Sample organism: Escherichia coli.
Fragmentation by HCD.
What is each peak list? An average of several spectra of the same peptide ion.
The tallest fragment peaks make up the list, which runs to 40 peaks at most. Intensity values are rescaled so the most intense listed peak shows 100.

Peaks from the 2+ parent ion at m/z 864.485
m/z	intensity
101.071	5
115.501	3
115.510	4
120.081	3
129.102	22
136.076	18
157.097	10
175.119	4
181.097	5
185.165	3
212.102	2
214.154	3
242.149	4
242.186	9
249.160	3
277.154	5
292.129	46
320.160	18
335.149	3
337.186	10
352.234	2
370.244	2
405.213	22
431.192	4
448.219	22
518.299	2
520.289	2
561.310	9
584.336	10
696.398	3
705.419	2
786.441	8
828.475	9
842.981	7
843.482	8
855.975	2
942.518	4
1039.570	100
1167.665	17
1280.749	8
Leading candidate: (+43.01)-IYQLKPNPAVLIC(+57.02)R (99%)
Elemental formula: C78H130N22O20S
Calculated mass: 1726.9552 Da
Cleavages seen: 8 of 13
Organism: Escherichia coli
Residues the ladder does not order: L4-K5, P8-I12
Ion assignments:
m/z 175.119: y1
m/z 335.149: y2
m/z 828.475: y7
m/z 942.518: y8
m/z 1039.570: y9
m/z 520.289: y9++
m/z 157.097: b1
m/z 320.160: b2
m/z 448.219: b3
m/z 696.398: y12-NH3++
m/z 431.192: b3-NH3
m/z 129.102: a1
m/z 855.975: prec-NH3++
m/z 212.102: PN internal
m/z 214.154: QL-CO internal
m/z 242.149: QL internal
m/z 242.186: LK internal
m/z 292.129: YQ internal
m/z 370.244: QLK internal
m/z 405.213: YQL internal
m/z 101.071: Imm-Q
m/z 136.076: Imm-Y